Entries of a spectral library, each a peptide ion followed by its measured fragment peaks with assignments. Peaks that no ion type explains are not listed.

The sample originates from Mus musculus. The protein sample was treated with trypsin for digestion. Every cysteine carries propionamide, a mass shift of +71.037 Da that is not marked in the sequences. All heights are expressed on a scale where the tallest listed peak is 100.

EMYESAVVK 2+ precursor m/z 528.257
84.0450 6 immonium E-H2O
84.0812 11 immonium K-NH3
102.0552 10 a1
129.1021 35 y1-H2O
130.0866 6 y1-NH3
136.0756 100 immonium Y
147.1124 16 y1
233.0956 23 a2
243.0797 5 b2-H2O
246.1811 12 y2
258.1461 8 int SAV
261.0908 6 b2
345.2476 5 y3
416.2883 5 y4
503.3166 24 y5
614.3520 6 y6-H2O
632.3612 15 y6
795.4235 19 y7
Probability correct: 99%

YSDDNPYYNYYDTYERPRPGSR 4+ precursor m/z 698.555
203.0652 8 int SD
223.1075 63 a2
230.0767 7 int DN
231.0606 8 int DD
233.0920 15 b2-H2O
233.1285 38 int PY-CO
251.1025 31 b2
261.1223 24 int PY
275.8302 6 y7^3
318.0931 14 int SDD
345.1051 7 int DDN
348.1175 12 b3-H2O
413.2415 13 y7^2
416.2252 6 y4
481.1536 11 b4
578.1711 7 b5-NH3
591.9432 9 y14^3
595.1982 9 b5
601.3028 11 y10-NH3^2
609.8223 37 y10^2
646.3022 27 y15^3
700.6533 17 y16^3
733.0073 100 y17^3
740.3556 7 y12-NH3^2
748.8582 13 y12^2
771.0190 23 y18^3
809.3581 11 y19^3
809.6968 21 y19^3 isotope
830.3943 16 y13^2
847.6976 15 y20^3
848.0366 28 y20^3 isotope
876.7184 34 y21^3
878.8975 8 y14-NH3^2
879.3951 10 y14-NH3^2 isotope
887.4061 21 y14^2
960.4356 17 y15-NH3^2
968.9564 36 y15^2
1050.4680 19 y16^2
1099.0040 18 y17^2
Probability correct: 99%

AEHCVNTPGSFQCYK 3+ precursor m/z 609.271
127.0867 17 int PG-CO
129.1018 40 y1-H2O
130.0863 21 y1-NH3
136.0759 39 immonium Y
147.1122 30 y1
155.0814 34 int PG
173.0920 23 a2
198.0882 14 int NT-H2O
216.0982 27 int NT
310.1775 25 y2
338.1451 31 b3
404.6714 17 b7-H2O^2
405.1645 27 b7-NH3^2
413.6800 20 b7^2
484.2198 81 y3
491.7258 21 y8-H2O^2
500.7282 98 y8^2
512.1881 33 b4
525.2232 20 b10-H2O^2
595.2577 27 y4-NH3
611.2603 30 b5
612.2768 24 y4
725.2999 44 b6
759.3515 32 y5
826.3438 25 b7
846.3776 39 y6
903.4011 99 y7
905.3858 17 b8-H2O
982.4285 18 y8-H2O
1000.4570 100 y8
Probability correct: 99%

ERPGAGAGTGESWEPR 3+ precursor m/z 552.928
159.0904 18 immonium W
175.1189 28 y1
255.1437 18 y2-NH3
269.1226 22 b2-NH3
272.1709 100 y2
286.1482 12 b2
320.1624 12 b7^2
401.2137 27 y3
587.2913 33 y4
611.3204 12 a7
639.3152 32 b7
674.3243 53 y5
696.3398 24 b8
803.3713 24 y6
860.3791 25 y7
Probability correct: 99%